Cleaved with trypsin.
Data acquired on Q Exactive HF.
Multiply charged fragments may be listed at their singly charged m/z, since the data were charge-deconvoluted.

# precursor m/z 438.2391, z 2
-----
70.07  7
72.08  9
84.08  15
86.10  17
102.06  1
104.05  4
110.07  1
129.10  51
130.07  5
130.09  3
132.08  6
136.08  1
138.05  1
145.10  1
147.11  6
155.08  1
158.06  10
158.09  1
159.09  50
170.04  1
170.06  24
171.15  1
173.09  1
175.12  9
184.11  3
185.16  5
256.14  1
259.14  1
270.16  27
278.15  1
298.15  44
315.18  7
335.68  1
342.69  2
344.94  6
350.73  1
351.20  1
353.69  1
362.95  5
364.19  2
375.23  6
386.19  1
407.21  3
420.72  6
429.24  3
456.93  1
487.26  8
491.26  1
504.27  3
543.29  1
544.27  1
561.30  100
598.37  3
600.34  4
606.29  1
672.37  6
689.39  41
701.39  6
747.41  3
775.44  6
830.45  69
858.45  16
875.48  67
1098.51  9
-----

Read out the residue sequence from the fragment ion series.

The precursor's neutral mass is 874.464 Da, given m/z 438.2391 and charge 2+.

y ladder as read from the C-terminus, with water plus a proton (19.018) as the base:
y1 175.12: +156.10 = R
y3 375.23: +200.11 = possibly L/I + S, or T + V (order not shown)
y4 504.27: +129.04 = E
y5 561.30: +57.03 = G
y6 689.39: +128.09 = K
Step from the final y ion to the whole peptide (MH+): 186.08 = W

So far the sequence reads WKGE<200.11>R, with masses in place of the unread parts.

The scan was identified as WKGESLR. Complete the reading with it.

200.11: SL, 200.116 by calculation
Calculated mass 874.466 Da; observed 874.464 Da.

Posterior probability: 99%
Fragment ions: 84.08 K-17 immonium, 86.10 L/I immonium, 102.06 E immonium, 158.09 y1-17, 159.09 W immonium, 175.12 y1, 298.15 b2-17, 315.18 b2, 375.23 y3, 429.24 prec-18^2, 504.27 y4, 543.29 y5-18, 544.27 y5-17, 561.30 y5, 672.37 y6-17, 689.39 y6, 875.48 prec